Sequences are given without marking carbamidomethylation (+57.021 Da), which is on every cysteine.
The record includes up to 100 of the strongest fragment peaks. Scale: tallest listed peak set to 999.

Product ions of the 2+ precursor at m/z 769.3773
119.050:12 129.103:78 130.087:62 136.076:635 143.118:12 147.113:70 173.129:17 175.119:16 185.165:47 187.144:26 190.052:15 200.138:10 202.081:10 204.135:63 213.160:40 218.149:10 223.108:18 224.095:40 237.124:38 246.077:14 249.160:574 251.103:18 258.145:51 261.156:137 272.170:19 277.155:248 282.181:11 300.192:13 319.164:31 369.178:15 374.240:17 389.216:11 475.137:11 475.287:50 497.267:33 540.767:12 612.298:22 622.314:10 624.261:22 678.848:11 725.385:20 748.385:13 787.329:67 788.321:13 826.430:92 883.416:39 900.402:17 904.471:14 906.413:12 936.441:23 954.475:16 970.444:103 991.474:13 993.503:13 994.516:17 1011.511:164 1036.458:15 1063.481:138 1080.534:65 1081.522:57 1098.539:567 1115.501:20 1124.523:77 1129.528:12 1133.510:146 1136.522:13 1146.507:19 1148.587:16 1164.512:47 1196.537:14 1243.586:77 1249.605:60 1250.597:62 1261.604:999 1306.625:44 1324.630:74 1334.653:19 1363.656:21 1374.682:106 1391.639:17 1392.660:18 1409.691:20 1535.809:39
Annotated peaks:
mz,ion
147.113,y1 +K
204.135,y2 +G
261.156,y3 +G
374.240,y4 +L
475.287,y5 +T
612.298,y6 +D(+21.98)
725.385,y7 +L
826.430,y8 +T
954.475,y9 +Q
1011.511,y10 +G
1098.539,y11 +S
1261.604,y12 +Y
1374.682,y13 +L
277.155,b2 +YL
1063.481,b9
1164.512,b10 +T
1391.639,b13 +LGG
129.103,y1-H2O
130.087,y1-NH3
993.503,y10-H2O
1080.534,y11-H2O
1081.522,y11-NH3
540.767,y11-H2O^2
1243.586,y12-H2O
678.848,y13-H2O^2
1146.507,b10-H2O
249.160,a2
1136.522,a10
1363.656,a13
223.108,internal YS-CO
251.103,internal YS
136.076,imm. Y
Hits:
1. YLYSGQTLDTLGGK with a sodium ion in place of a proton (+21.982 Da); the site is not settled [fairly confident, 90%]
Protein's organism: Mus musculus

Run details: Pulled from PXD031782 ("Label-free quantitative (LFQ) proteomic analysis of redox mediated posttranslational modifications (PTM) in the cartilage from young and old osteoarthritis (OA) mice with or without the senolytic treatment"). Sample: Mus musculus. Sample details: strain: C57BL/6; material: knee joint cartilage; health: osteoarthritis (anterior cruciate ligament transection). Digestion protease: trypsin. The mass spectrometer was Q Exactive HF.